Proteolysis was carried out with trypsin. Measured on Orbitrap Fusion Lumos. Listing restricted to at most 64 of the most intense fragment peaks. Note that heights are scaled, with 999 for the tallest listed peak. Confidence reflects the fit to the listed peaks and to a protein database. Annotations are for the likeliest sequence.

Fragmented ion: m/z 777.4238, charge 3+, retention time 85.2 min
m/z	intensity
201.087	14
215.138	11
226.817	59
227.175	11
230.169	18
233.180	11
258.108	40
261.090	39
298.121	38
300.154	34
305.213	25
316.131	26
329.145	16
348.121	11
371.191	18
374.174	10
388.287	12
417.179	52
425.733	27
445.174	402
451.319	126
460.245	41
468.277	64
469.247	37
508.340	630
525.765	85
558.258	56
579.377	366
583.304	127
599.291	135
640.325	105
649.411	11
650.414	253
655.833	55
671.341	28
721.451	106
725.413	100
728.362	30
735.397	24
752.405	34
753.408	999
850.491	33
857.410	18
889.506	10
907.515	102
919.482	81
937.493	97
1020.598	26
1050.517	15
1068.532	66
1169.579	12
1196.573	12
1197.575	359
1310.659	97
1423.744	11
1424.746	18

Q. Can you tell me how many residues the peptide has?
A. 17 residues in total.

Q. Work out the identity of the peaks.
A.
- int. EA, 201.087
- int. IL, 227.175
- int. GEA, 258.108
- int. ME, 261.090
- int. PSM-18, 298.121
- int. LGE, 300.154
- tag ion, 305.213
- int. PSM, 316.131
- int. GEAA, 329.145
- int. SME, 348.121
- int. LGEA, 371.191
- int. MEI, 374.174
- int. PSME, 445.174
- y1, 451.319
- b1, 468.277
- y2, 508.340
- int. PSMEI, 558.258
- y3, 579.377
- b2, 583.304
- b3, 640.325
- y4, 650.414
- int. PSMEIL, 671.341
- y5, 721.451
- a4, 725.413
- b4-18, 735.397
- b4, 753.408
- y6, 850.491
- y7-18, 889.506
- y7, 907.515
- b6-18, 919.482
- b6, 937.493
- y8, 1020.598
- b7-18, 1050.517
- b7, 1068.532
- a8, 1169.579
- b8, 1197.575
- b9, 1310.659
- b10, 1423.744
- b10+i, 1424.746

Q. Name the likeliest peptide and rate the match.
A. (+304.21)-YN(+0.98)GIPSMEILGEAAAGK(+304.21)
How sure: 99%
Could also be: nothing close

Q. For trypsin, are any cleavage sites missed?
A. Missed cleavages: none.